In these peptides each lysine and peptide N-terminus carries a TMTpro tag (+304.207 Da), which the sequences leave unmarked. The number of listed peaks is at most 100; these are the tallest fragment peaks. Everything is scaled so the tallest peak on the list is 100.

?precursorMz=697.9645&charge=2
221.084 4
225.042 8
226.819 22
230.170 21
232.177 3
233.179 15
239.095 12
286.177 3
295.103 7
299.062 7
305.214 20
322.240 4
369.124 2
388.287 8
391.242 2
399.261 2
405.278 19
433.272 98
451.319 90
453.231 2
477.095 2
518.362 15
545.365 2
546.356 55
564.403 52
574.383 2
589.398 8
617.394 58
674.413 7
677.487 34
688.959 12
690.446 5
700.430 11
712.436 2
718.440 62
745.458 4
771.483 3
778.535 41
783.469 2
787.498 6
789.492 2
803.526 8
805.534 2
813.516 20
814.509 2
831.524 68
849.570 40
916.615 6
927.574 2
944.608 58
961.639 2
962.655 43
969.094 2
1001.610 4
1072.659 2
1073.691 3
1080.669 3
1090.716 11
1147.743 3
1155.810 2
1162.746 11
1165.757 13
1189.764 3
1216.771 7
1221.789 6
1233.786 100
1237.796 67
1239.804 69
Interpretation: QLATLIK
Confidence: good
Other contenders: QLATLLK (speculative)
Formula: C52[13C]14H117N11[15N]4O16
Theoretical neutral mass: 1393.9154 Da
From protein: General secretion pathway protein F (Bd1595, Q6MMN1)
Residues: 73-79
Organism: Bdellovibrio bacteriovorus
Residues the ladder does not order: none
What each peak is, taking the likeliest candidate: internal-LAT = 286.177; intact tag = 305.214; internal-LATL = 399.261; a1 = 405.278; b1 = 433.272; y1 = 451.319; a2 = 518.362; b2 = 546.356; y2 = 564.403; a3 = 589.398; b3 = 617.394; y3 = 677.487; parent-H2O²⁺ = 688.959; a4 = 690.446; b4-H2O = 700.430; b4 = 718.440; y4 = 778.535; a5 = 803.526; b5-H2O = 813.516; b5 = 831.524; y5 = 849.570; a6 = 916.615; b6-NH3 = 927.574; b6 = 944.608; y6 = 962.655

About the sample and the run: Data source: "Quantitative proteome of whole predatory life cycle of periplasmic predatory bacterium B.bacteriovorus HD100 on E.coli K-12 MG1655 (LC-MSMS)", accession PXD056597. Source species: Bdellovibrio bacteriovorus HD100. Conditions of this sample: strain: HD100 and K-12 MG1655; material: cell pellet; genotype: wild type; medium: Ca/HEPES buffer. Digest: trypsin. The spectra were recorded on Orbitrap Fusion Lumos.